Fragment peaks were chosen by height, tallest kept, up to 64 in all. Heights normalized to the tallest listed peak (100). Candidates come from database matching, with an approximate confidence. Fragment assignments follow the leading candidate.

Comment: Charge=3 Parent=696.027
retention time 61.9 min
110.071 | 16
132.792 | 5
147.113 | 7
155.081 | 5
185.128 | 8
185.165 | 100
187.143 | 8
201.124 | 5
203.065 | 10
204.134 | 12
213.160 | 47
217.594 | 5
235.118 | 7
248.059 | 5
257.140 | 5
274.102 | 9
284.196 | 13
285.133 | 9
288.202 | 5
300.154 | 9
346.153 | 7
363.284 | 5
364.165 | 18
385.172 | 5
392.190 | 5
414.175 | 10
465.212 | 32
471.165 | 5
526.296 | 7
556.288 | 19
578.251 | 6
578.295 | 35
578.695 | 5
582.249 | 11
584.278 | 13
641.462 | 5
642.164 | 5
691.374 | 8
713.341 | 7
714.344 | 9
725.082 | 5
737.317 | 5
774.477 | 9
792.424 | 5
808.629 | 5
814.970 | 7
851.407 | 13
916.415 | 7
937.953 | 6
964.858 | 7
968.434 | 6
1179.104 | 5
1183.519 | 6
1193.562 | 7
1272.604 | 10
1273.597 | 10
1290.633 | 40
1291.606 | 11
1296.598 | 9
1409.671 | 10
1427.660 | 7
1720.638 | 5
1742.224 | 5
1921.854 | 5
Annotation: 147.11 = y1 +K, 204.13 = y2 +G, 364.17 = y3 +C[Carbamidomethyl], 465.21 = y4 +T, 578.30 = y5 +I, 691.37 = y6 +I, 792.42 = y7 +T, 1290.63 = y12, 714.34 = y13^2 +H, 213.16 = b2 +VL, 284.20 = b3 +A, 346.15 = y3-H2O, 1273.60 = y12-NH3, 1409.67 = y13-H2O, 185.17 = a2, 185.13 = int. LA, 235.12 = int. HP, 257.14 = int. FH-CO, 285.13 = int. FH, 300.15 = int. AVE, 385.17 = int. PTDA, 414.18 = int. EFH, 110.07 = immonium H
Sequences that fit:
1. VLAVEFHPTDANTIITC[Carbamidomethyl]GK (99%)
Molecular formula: C92H148N24O29S; Calculated monoisotopic mass: 2085.0565 Da; Backbone bonds with an ion: 11 of 18; Protein's organism: Homo sapiens; Residues whose order the peaks leave open: V1-L2, V4-F6, P8-N12

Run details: Species of origin: Homo sapiens. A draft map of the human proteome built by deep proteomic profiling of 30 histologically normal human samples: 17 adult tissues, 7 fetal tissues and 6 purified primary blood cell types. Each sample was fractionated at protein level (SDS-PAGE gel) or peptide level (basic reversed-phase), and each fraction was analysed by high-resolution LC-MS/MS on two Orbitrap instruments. Experimental condition: clinical group: histologically normal; time: adult; material: B cells; extract: basic reversed-phase peptide fractionation; method: basic reversed-phase fractionation, LTQ Orbitrap Elite; fraction: 20. Tandem mass spectra were obtained by HCD.